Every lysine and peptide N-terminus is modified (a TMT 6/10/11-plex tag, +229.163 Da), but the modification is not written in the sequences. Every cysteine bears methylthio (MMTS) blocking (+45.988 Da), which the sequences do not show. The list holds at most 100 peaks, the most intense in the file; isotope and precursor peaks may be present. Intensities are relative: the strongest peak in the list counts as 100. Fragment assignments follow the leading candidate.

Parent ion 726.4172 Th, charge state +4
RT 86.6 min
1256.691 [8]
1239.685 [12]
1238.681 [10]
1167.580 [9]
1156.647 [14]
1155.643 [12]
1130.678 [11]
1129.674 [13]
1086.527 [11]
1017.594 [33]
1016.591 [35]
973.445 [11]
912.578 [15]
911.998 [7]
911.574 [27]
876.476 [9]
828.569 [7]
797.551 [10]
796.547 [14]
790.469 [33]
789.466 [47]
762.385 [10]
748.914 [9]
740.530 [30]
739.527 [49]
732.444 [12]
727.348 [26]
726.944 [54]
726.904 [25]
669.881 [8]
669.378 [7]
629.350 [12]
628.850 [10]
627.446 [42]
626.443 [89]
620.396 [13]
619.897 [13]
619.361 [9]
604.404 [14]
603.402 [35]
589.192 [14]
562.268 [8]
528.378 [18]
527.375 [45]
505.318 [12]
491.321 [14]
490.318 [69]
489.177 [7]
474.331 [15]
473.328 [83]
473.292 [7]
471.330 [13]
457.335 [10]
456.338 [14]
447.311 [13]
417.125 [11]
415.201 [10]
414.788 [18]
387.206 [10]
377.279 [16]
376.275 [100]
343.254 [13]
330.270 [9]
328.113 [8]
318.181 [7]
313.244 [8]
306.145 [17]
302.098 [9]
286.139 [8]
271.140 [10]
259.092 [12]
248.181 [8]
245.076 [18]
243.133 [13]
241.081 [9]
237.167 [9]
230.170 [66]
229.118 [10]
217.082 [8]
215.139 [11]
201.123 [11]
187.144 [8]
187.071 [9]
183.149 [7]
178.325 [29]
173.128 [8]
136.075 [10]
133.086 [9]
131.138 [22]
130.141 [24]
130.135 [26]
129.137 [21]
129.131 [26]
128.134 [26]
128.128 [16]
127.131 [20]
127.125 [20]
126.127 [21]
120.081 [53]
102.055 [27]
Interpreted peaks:
y1	376.275
b4	626.443
y2	490.318
tag ion	230.170
imm(F)	120.081
b5	739.527
y5	789.466
b3	527.375
b4 13C	627.446
y8	1016.591
y3	603.402
y5 13C	790.469
y8 13C	1017.594
b5 13C	740.530
b7	911.574
imm(E)	102.055
tag reporter	129.131
tag reporter	130.135
tag reporter	128.134
tag reporter	130.141
tag reporter	131.138
tag reporter	126.127
tag reporter	129.137
tag reporter	127.125
tag reporter	127.131
internal-DE	245.076
b3 13C	528.378
internal-TGF	306.145
tag reporter	128.128
y1 13C	377.279
b7 13C	912.578
b2	456.338
b9 13C	1156.647
y3 13C	604.404
y2 13C	491.321
b6	796.547
y9	1129.674
b1	343.254
internal-EL	243.133
y4	732.444
b10-H2O 13C	1239.685
b9	1155.643
y9 13C	1130.678
internal-TV	201.123
internal-EL-CO	215.139
internal-GDED	417.125
b6 13C	797.551
b10-H2O	1238.681
internal-GE	187.071
internal-GDE	302.098
internal-DT	217.082
internal-TV-CO	173.128
internal-IGD	286.139
b10	1256.691
y2-NH3	473.292
internal-GFL	318.181
Putative peptide: LIAVIGDEDTVTGFLLGGIGELNK
Assignment confidence: 99%
Theoretical neutral mass: 2901.6469 Da; Precursor mass error: -2.5 ppm; Intensity explained: 69%; Bonds covered: 16 of 23; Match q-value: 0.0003; Protein: V-type proton ATPase subunit F (Atp6v1f, Q9D1K2); Location: 7-30; Neutral mass: 2901.640 Da

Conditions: Species: Mus musculus. Sample conditions: strain: C57BL/6J; material: quadriceps muscle; extract: TiO2 phosphopeptide enrichment (acetyl-lysine flow-through); sex: female; mixed groups: young, aged, aged + Corylin, pooled reference. Digestion of the proteins employed trypsin. Tandem mass spectra were obtained on Orbitrap Fusion Lumos.